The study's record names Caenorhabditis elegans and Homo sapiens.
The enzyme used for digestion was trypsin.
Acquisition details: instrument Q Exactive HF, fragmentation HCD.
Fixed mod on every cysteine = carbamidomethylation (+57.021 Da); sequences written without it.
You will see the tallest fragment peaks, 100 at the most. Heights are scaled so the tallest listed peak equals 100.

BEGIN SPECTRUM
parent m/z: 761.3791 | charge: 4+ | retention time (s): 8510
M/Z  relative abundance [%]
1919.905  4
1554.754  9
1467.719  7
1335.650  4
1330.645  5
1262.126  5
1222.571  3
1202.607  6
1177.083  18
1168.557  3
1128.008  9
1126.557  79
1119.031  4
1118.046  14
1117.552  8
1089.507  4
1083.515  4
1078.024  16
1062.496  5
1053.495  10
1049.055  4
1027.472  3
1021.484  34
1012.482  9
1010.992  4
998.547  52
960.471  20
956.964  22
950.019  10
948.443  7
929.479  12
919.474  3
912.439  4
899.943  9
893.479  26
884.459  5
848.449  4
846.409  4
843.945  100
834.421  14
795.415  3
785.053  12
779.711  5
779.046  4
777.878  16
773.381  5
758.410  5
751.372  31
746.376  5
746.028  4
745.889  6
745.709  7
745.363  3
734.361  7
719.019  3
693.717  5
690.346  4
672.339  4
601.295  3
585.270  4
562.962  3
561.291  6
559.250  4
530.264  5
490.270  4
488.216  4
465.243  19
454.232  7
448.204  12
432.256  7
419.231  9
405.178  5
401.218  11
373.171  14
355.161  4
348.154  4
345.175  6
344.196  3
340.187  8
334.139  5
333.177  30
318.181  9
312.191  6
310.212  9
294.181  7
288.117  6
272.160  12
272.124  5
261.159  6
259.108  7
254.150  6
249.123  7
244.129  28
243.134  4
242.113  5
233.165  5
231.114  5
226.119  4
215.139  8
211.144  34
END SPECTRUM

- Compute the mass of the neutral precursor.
  With 1.00728 as the proton mass, (m/z − 1.00728) × 4 = 3041.487 Da.

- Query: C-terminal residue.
  K = lysine.

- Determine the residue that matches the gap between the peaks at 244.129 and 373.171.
  The observed gap, 129.042, agrees with the residue mass of glutamate (E), 129.043.

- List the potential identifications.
  1. TAAEFGLTPIENMLSHQLERNEIDGEK, probability 99%

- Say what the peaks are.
  211.144: internal PI
215.139: internal LT
226.119: b3-H2O
243.134: internal IE
244.129: b3
254.150: internal GLT-H2O
272.124: internal AAE
272.160: internal GLT
294.181: internal LTP-H2O
312.191: internal LTP
318.181: internal FGL
333.177: y3
334.139: internal EFG
340.187: internal PIE
345.175: a4
348.154: internal AEF
355.161: b4-H2O
373.171: b4
405.178: internal AEFG
419.231: internal FGLT
448.204: y4
454.232: internal PIEN
488.216: internal IENM
559.250: b6-H2O
561.291: y5
585.270: internal PIENM
672.339: b7-H2O
690.346: b7
719.019: y18+++
734.361: y12++
751.372: y19+++
773.381: b8-H2O
777.878: y13++
785.053: b21+++
834.421: y14++
899.943: y15++
912.439: b17-NH3++
948.443: y16-NH3++
956.964: y16++
960.471: y8
1012.482: y17-H2O++
1021.484: y17++
1078.024: y18++
1089.507: y9
1117.552: y19-H2O++
1118.046: y19-NH3++
1126.557: y19++
1168.557: b21-NH3++
1177.083: b21++
1202.607: y10
1262.126: y22++
1330.645: y11
1335.650: y23++
1467.719: y12
1554.754: y13

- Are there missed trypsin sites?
  Total missed: 1 (after R20).

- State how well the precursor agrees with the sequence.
  The theoretical value, m/z 761.3764, yields a relative error of +3.6 ppm.

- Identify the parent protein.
  Peptidase M24 domain-containing protein (CELE_W08E12.7, Q9N5B3, Caenorhabditis elegans), residues 184 to 210.